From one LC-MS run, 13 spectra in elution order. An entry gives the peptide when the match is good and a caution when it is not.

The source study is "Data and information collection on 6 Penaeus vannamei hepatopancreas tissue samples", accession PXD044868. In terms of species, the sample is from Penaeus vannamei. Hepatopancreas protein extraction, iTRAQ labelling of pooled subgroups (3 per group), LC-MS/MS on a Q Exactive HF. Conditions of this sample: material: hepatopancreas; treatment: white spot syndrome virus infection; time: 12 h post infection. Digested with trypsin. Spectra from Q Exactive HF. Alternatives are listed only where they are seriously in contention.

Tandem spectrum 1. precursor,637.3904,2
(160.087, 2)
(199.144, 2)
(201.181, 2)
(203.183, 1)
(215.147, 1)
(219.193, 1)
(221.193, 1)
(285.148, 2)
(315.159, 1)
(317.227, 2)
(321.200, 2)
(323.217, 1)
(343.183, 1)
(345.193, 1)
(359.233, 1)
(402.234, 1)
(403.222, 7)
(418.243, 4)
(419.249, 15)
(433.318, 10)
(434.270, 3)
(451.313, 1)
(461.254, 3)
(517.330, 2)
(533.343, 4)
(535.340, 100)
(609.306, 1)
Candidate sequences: no reliable match
Neutral mass: 1272.766 Da

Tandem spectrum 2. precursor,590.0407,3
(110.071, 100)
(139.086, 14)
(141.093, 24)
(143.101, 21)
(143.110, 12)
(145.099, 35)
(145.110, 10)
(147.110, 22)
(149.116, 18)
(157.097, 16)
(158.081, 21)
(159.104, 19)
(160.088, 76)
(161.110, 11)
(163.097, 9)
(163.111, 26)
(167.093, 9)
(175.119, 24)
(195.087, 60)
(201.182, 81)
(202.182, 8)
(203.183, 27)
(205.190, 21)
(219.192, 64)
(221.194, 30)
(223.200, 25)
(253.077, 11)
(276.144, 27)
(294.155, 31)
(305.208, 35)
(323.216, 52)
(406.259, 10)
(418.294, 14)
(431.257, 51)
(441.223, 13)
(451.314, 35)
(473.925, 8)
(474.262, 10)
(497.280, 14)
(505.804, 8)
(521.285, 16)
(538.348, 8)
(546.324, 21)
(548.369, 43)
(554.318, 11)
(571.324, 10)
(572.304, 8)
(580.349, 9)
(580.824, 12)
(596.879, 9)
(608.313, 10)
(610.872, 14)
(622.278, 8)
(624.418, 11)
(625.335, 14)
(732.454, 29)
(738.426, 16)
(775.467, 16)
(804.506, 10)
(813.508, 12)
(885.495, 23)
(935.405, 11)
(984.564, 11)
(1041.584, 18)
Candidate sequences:
  [+304.2054]-TDK[+304.2054]GPLPK[+304.2054] (0.70)
Neutral mass: 1767.100 Da
Ions assigned: 451.314 = y1 +K[+304.2054], 548.369 = y2 +P, 624.418 = y6++, 406.259 = b1 +[+304.2054]-T, 521.285 = b2 +D, 505.804 = b4++ +K[+304.2054]G, 610.872 = b6++ +PL

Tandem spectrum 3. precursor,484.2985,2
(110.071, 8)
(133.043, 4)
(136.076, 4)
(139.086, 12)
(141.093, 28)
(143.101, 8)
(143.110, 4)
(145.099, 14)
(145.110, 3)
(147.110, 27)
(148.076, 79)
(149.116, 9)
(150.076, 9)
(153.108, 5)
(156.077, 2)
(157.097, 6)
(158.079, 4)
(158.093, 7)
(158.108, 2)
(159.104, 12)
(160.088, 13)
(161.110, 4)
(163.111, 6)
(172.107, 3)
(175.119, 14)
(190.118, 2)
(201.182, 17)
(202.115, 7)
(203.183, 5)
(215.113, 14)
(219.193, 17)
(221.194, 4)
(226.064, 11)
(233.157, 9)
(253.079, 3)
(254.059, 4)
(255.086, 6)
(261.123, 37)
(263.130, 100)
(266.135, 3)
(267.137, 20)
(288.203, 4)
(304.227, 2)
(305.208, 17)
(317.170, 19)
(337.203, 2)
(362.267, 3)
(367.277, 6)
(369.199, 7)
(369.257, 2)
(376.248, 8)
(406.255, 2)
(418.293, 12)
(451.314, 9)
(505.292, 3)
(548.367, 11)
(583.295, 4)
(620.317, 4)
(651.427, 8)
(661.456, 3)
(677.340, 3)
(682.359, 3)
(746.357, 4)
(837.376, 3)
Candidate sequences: no reliable match
Neutral mass: 966.582 Da

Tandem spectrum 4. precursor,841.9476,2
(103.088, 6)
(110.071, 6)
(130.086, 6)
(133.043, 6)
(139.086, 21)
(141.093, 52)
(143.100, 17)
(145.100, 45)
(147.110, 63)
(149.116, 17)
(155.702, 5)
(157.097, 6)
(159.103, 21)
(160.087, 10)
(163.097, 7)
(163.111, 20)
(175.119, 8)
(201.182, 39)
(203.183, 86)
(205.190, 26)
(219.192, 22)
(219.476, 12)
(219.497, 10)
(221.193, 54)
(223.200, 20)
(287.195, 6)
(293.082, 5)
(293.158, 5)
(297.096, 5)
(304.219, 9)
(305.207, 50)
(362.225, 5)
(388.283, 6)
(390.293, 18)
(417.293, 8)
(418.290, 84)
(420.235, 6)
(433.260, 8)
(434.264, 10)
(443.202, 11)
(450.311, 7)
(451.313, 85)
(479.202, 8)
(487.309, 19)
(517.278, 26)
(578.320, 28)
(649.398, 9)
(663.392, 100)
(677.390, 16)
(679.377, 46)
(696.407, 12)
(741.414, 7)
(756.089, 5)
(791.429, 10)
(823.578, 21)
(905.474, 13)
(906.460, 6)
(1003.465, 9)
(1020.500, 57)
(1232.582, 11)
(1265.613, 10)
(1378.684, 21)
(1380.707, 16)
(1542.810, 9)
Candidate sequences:
  [+304.2054]-LC[+57.0215]VNNDPDK[+304.2054] (0.85)
Theoretical neutral mass: 1681.8919 Da; Explained intensity: 33%; Bond coverage: 7 of 8; Source protein: Chitin-binding type-4 domain-containing protein (C7M84_002279, A0A3R7QUR6); Location: 72-80; Neutral mass: 1681.881 Da
Ions assigned: 451.313 = y1 +K[+304.2054], 663.392 = y3 +PD, 1265.613 = y8, 418.290 = b1 +[+304.2054]-L, 578.320 = b2 +C[+57.0215], 677.390 = b3 +V, 791.429 = b4 +N, 905.474 = b5 +N, 1020.500 = b6 +D, 1232.582 = b8 +PD, 1003.465 = b6-NH3, 390.293 = a1, 649.398 = a3, 133.043 = Imm-C(cam)

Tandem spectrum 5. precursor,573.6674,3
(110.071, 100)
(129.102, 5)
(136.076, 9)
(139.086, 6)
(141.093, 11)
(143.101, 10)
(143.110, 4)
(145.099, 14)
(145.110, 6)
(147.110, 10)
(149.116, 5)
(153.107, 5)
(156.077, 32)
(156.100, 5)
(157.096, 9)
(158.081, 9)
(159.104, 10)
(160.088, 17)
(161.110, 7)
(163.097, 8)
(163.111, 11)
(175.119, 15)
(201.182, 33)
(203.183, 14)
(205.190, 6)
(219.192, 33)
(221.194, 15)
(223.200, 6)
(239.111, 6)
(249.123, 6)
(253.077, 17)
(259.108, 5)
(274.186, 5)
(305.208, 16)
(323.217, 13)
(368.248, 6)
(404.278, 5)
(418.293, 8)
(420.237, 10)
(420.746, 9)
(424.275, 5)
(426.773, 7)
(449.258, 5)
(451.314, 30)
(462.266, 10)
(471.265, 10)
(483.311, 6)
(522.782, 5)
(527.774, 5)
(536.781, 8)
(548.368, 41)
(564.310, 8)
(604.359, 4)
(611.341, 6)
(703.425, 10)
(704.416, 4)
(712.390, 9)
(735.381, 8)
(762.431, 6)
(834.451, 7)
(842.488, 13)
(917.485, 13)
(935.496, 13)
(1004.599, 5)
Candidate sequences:
  [+304.2054]-VDSEVTHVPK[+304.2054] (0.95)
Theoretical neutral mass: 1717.9824 Da; Explained intensity: 30%; Bond coverage: 7 of 9; Source protein: Uncharacterized protein (C7M84_009437, A0A3R7PHP6); Location: 329-338; Neutral mass: 1717.980 Da
Ions assigned: 451.314 = y1 +K[+304.2054], 548.368 = y2 +P, 404.278 = b1 +[+304.2054]-V, 735.381 = b4 +DSE, 834.451 = b5 +V, 935.496 = b6 +T, 536.781 = b7++ +H, 917.485 = b6-H2O, 527.774 = b7-H2O++, 110.071 = Imm-H

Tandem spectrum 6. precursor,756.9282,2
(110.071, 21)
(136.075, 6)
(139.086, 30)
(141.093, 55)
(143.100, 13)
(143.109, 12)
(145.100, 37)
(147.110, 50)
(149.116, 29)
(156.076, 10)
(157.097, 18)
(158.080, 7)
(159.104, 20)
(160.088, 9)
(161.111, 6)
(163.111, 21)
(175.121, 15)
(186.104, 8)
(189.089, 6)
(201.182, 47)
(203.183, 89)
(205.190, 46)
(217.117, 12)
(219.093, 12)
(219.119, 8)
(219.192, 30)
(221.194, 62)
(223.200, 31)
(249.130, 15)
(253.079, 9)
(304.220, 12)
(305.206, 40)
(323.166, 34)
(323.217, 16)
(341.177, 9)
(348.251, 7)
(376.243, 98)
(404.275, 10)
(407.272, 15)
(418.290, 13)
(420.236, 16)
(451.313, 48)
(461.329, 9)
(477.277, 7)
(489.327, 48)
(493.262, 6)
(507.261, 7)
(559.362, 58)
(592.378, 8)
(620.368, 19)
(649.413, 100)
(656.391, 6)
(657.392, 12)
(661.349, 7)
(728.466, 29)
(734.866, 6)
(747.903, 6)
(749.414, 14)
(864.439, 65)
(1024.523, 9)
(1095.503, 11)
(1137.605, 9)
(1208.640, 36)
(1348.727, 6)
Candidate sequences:
  [+304.2054]-ALMEDPTK[+304.2054] (0.85)
Theoretical neutral mass: 1511.8479 Da; Explained intensity: 28%; Bond coverage: 6 of 7; Source protein: Alpha-mannosidase (C7M84_021358, A0A3R7QZR3); Location: 111-118; Neutral mass: 1511.842 Da
Ions assigned: 451.313 = y1 +K[+304.2054], 649.413 = y3 +PT, 1024.523 = y6 +MED, 1137.605 = y7 +L, 376.243 = b1 +[+304.2054]-A, 489.327 = b2 +L, 620.368 = b3 +M, 749.414 = b4 +E, 864.439 = b5 +D, 348.251 = a1, 461.329 = a2, 592.378 = a3

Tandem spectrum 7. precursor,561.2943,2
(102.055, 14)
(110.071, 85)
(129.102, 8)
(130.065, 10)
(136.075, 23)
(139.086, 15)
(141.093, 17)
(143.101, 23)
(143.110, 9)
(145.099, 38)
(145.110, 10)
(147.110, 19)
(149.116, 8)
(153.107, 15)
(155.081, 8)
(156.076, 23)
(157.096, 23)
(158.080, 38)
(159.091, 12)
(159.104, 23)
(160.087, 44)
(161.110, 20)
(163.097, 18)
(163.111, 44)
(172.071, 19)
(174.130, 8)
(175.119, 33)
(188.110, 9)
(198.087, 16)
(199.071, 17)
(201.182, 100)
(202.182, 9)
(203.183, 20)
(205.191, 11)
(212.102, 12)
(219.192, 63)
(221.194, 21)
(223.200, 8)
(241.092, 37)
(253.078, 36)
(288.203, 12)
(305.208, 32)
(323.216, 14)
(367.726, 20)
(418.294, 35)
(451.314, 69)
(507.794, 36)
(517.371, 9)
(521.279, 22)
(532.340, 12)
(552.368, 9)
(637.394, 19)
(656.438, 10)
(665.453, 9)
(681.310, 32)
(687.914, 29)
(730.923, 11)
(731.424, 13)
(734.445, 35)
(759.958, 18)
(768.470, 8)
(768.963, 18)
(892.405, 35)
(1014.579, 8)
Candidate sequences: unknown
Neutral mass: 1120.574 Da

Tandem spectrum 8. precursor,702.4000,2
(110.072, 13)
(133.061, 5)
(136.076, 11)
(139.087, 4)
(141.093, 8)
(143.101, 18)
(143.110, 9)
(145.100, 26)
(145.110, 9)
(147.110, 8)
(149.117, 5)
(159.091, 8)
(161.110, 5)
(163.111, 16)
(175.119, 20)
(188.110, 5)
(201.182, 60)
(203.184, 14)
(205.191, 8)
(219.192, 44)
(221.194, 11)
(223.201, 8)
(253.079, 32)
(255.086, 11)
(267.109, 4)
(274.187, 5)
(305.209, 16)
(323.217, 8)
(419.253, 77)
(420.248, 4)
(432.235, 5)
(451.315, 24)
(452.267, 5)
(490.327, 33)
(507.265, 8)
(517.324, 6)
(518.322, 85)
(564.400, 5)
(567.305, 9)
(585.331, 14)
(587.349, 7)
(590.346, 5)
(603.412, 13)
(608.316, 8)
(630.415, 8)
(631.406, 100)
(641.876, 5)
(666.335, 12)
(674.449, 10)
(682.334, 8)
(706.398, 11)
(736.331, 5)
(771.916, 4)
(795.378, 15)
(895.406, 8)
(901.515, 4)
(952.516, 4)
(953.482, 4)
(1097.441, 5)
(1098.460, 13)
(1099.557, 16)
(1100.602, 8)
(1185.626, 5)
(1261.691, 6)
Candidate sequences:
  [+304.2054]-FDDTGLK[+304.2054] (0.65)
Neutral mass: 1402.785 Da
Ions assigned: 451.315 = y1 +K[+304.2054], 564.400 = y2 +L, 419.253 = y5++ +DTG, 952.516 = y6 +D, 567.305 = b2 +[+304.2054]-FD, 682.334 = b3 +D, 953.482 = b6 +TGL, 603.412 = y3-H2O, 305.209 = whole tag

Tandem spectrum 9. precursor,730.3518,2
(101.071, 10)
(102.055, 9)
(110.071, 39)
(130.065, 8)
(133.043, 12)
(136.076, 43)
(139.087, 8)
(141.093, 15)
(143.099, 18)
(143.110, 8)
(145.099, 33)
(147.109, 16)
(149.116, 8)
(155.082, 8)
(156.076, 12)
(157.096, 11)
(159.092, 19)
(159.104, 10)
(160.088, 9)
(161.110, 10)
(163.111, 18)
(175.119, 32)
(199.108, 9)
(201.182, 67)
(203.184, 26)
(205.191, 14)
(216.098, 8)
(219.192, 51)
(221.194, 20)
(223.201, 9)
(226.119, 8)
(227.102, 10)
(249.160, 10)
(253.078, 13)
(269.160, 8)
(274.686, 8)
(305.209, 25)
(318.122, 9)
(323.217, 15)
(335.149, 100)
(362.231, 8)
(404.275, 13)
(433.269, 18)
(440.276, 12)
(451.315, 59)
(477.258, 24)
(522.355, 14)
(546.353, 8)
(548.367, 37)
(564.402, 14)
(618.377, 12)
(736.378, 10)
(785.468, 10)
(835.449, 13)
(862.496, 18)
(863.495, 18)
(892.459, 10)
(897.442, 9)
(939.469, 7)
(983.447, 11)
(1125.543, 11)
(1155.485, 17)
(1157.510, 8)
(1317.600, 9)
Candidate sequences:
  [+304.2054]-GDC[+57.0215]FILDC[+57.0215]R (0.60)
Neutral mass: 1458.689 Da
Ions assigned: 175.119 = y1 +R, 335.149 = y2 +C[+57.0215], 983.447 = y7, 362.231 = b1 +[+304.2054]-G, 477.258 = b2 +D, 897.442 = b5 +C[+57.0215]FI, 1125.543 = b7 +LD, 318.122 = y2-NH3, 133.043 = Imm-C(cam)

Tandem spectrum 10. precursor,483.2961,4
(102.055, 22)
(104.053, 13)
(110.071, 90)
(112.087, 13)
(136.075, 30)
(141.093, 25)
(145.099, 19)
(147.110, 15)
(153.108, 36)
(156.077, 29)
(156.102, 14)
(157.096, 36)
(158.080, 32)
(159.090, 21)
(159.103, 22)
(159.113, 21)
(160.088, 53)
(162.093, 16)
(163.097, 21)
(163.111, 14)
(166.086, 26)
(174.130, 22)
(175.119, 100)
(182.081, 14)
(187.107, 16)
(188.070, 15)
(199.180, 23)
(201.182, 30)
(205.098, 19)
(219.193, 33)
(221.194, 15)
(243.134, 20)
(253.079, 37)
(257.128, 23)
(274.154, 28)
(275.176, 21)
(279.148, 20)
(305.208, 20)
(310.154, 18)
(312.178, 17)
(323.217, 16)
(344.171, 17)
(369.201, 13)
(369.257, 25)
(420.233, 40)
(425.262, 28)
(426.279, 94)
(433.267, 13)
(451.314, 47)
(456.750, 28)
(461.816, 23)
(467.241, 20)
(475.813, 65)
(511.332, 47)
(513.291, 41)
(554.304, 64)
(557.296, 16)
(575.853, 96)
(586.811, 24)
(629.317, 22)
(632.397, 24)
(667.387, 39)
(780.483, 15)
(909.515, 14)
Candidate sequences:
  [+304.2054]-K[+304.2054]NVAELIELHR (0.99)
Theoretical neutral mass: 1929.1621 Da; Explained intensity: 39%; Bond coverage: 10 of 10; Source protein: Androgen-induced proliferation inhibitor (C7M84_014134, A0A3R7Q3R4); Location: 502-512; Neutral mass: 1929.155 Da
Ions assigned: 175.119 = y1 +R, 312.178 = y2 +H, 425.262 = y3 +L, 554.304 = y4 +E, 667.387 = y5 +I, 909.515 = y7 +EL, 369.257 = b1++ +[+304.2054]-K[+304.2054], 426.279 = b2++ +N, 475.813 = b3++ +V, 511.332 = b4++ +A, 575.853 = b5++ +E, 632.397 = b6++ +L, 102.055 = Imm-E, 110.071 = Imm-H, 112.087 = Imm-R-NH3

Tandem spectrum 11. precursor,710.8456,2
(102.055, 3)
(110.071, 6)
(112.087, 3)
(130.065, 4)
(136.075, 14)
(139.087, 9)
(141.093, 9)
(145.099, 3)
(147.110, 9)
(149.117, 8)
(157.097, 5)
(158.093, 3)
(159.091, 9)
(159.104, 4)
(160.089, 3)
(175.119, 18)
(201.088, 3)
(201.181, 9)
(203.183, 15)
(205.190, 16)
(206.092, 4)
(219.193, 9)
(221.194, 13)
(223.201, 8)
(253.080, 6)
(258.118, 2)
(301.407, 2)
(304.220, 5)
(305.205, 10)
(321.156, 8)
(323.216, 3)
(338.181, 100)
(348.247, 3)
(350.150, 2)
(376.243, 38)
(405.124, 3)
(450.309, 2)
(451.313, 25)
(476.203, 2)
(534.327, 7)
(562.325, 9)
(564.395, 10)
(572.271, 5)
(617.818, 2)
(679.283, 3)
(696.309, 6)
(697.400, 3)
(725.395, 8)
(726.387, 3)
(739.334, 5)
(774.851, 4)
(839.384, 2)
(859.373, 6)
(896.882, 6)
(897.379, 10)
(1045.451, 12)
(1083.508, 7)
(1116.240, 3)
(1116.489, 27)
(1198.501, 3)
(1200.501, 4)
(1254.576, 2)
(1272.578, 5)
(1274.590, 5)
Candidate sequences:
  [+304.2054]-AWYWGDYR (0.80)
Neutral mass: 1419.677 Da
Ions assigned: 175.119 = y1 +R, 338.181 = y2 +Y, 696.309 = y5 +WGD, 859.373 = y6 +Y, 1045.451 = y7 +W, 562.325 = b2 +[+304.2054]-AW, 725.395 = b3 +Y, 158.093 = y1-NH3, 321.156 = y2-NH3, 679.283 = y5-NH3, 697.400 = a3, 350.150 = WY internal, 112.087 = Imm-R-NH3, 136.075 = Imm-Y, 159.091 = Imm-W

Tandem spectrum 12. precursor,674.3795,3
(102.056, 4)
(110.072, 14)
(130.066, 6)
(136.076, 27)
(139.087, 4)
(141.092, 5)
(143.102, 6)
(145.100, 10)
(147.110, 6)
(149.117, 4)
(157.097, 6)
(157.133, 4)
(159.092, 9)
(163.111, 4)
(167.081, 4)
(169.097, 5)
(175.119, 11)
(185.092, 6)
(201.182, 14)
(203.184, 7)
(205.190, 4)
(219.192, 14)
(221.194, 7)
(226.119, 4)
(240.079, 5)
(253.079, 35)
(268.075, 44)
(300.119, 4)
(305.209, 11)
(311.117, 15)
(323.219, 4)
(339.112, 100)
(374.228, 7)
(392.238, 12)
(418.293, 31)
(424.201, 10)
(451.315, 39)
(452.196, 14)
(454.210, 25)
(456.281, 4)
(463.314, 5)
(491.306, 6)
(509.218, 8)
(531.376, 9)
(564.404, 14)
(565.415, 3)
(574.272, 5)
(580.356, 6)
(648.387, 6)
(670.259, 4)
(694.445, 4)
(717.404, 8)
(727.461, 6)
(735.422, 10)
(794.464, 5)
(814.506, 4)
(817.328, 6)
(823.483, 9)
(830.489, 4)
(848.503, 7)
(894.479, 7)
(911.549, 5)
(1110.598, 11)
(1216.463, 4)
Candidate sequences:
  [+304.2054]-ITESLFDPSYIK[+304.2054] (0.90)
Theoretical neutral mass: 2020.1342 Da; Explained intensity: 26%; Bond coverage: 9 of 11; Neutral mass: 2020.117 Da
Ions assigned: 451.315 = y1 +K[+304.2054], 564.404 = y2 +I, 727.461 = y3 +Y, 814.506 = y4 +S, 911.549 = y5 +P, 456.281 = y5++, 418.293 = b1 +[+304.2054]-I, 648.387 = b3 +TE, 735.422 = b4 +S, 848.503 = b5 +L, 1110.598 = b7 +FD, 717.404 = b4-H2O, 830.489 = b5-H2O, 300.119 = DPS internal, 102.056 = Imm-E, 136.076 = Imm-Y

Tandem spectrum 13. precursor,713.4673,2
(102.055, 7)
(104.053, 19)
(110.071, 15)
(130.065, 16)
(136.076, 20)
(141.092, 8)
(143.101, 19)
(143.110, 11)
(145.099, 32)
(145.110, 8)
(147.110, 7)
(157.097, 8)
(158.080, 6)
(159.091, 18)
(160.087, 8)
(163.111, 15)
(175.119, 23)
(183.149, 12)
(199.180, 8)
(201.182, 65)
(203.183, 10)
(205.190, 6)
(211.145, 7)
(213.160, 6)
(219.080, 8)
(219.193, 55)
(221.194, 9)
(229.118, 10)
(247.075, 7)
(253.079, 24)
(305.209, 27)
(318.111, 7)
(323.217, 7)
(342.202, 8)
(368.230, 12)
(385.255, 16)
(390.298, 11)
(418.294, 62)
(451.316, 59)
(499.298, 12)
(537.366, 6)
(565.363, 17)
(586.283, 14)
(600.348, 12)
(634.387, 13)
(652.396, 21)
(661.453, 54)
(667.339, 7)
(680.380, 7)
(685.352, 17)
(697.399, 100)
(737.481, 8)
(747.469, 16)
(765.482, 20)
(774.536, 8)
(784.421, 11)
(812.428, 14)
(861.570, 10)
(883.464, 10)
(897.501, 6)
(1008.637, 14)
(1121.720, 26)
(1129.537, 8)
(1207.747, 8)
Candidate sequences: no confident match
Neutral mass: 1424.920 Da